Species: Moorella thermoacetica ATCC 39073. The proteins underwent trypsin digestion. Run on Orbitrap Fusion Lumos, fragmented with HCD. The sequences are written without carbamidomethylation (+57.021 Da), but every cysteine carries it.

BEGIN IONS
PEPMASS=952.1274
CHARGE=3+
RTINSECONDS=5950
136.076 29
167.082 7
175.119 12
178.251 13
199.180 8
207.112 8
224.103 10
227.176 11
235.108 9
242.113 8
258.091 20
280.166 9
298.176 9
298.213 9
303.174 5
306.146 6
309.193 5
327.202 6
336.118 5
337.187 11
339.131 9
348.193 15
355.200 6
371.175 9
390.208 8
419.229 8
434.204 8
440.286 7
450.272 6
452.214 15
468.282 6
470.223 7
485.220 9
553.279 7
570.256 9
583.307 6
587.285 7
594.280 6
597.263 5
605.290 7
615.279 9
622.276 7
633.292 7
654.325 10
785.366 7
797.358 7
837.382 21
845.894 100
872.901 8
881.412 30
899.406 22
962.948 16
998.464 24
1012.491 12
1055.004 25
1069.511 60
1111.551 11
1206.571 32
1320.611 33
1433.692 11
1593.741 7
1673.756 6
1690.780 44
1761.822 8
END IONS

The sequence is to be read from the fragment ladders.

From precursor m/z 952.1274 and charge 3+, the neutral mass comes to 2853.360 Da.

y series | from C-terminus | start H2O + H+ (19.018):
y1 175.119: +156.101 = R
y2 303.174: +128.055 = Q
y3 390.208: +87.034 = S
y4 553.279: +163.071 = Y
y5 654.325: +101.046 = T
y6 785.366: +131.041 = M
y7 899.406: +114.040 = N
y8 1012.491: +113.085 = L/I
y9 1069.511: +57.020 = G
y10 1206.571: +137.060 = H
y11 1320.611: +114.040 = N
y12 1433.692: +113.081 = L/I
y13 1593.741: +160.049 = C(+57.02)
y14 1690.780: +97.039 = P
y15 1761.822: +71.042 = A
From the final y ion to the whole peptide (MH+): 1092.55 = a stretch of undetermined residues

b ladder from the N-terminus, baseline proton = 1.007:
b ion 336.118: +335.111 = a stretch of undetermined residues
b ion 633.292: +297.174 = a stretch of undetermined residues

Joining the ladders at b 633.292 and y 1761.822: 460.26 = a stretch of undetermined residues

Together the steps give <335.111><297.174><460.26>APCLNHGLNMTYSQR, with each open stretch written as its mass. L is written for L/I.

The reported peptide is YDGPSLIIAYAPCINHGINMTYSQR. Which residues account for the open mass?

YDG accounts for the 335.111 gap (calc. 335.112).
PSL accounts for the 297.174 gap (calc. 297.169).
IIAY accounts for the 460.26 gap (calc. 460.269).
The peptide's calculated mass is 2853.358 Da.

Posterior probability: 99%
Assignments: 175.119 y1 +R | 303.174 y2 +Q | 390.208 y3 +S | 553.279 y4 +Y | 654.325 y5 +T | 785.366 y6 +M | 899.406 y7 +N | 1012.491 y8 +I | 1069.511 y9 +G | 1206.571 y10 +H | 1320.611 y11 +N | 1433.692 y12 +I | 1593.741 y13 +C | 797.358 y13^2+ | 1690.780 y14 +P | 845.894 y14^2+ | 1761.822 y15 +A | 881.412 y15^2+ | 962.948 y16^2+ +Y | 998.464 y17^2+ +A | 1055.004 y18^2+ +I | 1111.551 y19^2+ +I | 336.118 b3 +YDG | 633.292 b6 +PSL | 1673.756 y14-17 | 837.382 y14-17^2+ | 872.901 y15-17^2+ | 615.279 b6-18 | 605.290 a6 | 199.180 internal LI-28 | 207.112 internal AY-28 | 224.103 internal GPS-18 | 227.176 internal LI | 235.108 internal AY | 242.113 internal GPS | 258.091 internal PC | 280.166 internal PSL-18 | 298.176 internal PSL | 298.213 internal IIA | 306.146 internal AYA | 348.193 internal IAY | 355.200 internal GPSL | 371.175 internal PCI | 419.229 internal IAYA | 485.220 internal PCIN | 622.276 internal PCINH | 136.076 immonium Y